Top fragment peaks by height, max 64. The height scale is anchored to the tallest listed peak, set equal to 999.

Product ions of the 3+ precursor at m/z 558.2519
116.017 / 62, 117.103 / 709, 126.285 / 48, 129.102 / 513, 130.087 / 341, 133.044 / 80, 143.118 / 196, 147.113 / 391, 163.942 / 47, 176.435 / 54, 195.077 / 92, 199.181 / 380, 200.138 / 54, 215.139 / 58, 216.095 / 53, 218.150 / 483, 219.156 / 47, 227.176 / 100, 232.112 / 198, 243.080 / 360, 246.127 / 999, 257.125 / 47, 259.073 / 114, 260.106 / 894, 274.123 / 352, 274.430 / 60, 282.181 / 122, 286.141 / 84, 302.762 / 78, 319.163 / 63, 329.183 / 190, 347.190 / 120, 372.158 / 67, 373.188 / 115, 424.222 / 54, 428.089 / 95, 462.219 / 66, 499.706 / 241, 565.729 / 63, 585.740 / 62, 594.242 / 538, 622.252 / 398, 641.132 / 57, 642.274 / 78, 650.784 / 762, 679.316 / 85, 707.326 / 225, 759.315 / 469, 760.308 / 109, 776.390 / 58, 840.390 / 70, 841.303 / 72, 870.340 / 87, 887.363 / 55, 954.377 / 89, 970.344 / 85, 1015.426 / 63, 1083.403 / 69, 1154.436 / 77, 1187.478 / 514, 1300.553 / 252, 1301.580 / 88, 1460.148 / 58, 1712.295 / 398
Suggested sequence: VC[Carbamidomethyl]ILGDQQHC[Carbamidomethyl]DEAK
ID confidence: almost certain
Other possibilities: none
PTMs: carbamidomethylation on C2 and carbamidomethylation on C10
Chemical formula: C67H109N21O25S2
Calculated mass: 1671.7345 Da
Intensity explained: 71%
Bond coverage: 12 of 13
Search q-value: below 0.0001
Source protein: Large ribosomal subunit protein uL1 (RpL10Ab, Q9VTP4)
Location: 65-78
Species: Drosophila melanogaster
Measured neutral mass: 1671.734 Da
Residues the ladder does not order: V1-C2
Assigned peaks:
mz,ion
246.127,internal C[Carbamidomethyl]I-CO
260.106,b2
650.784,y11++
594.242,y10++
1187.478,y10
129.102,y1-H2O
218.150,y2
759.315,y6
622.252,y5
147.113,y1
199.181,internal IL-CO
274.123,internal C[Carbamidomethyl]I
130.087,y1-NH3
1300.553,y11
499.706,y8-NH3++
707.326,y12++
232.112,a2
329.183,y3-H2O
347.190,y3
373.188,b3
227.176,internal IL
870.340,y7-NH3
286.141,internal LGD
133.044,imm. C(cam)
642.274,y11-NH3++
462.219,y4
565.729,y9++
1015.426,y8
887.363,y7
200.138,y2-H2O
219.156,y2 isotope
257.125,internal QQ

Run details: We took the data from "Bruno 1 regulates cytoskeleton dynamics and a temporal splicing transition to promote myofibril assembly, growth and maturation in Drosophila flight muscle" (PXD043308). Taxonomy: Drosophila melanogaster. Sample conditions: material: flight muscle. Enzymatic digestion was performed using trypsin. Instrument used: Q Exactive HF. Fragmentation used: HCD.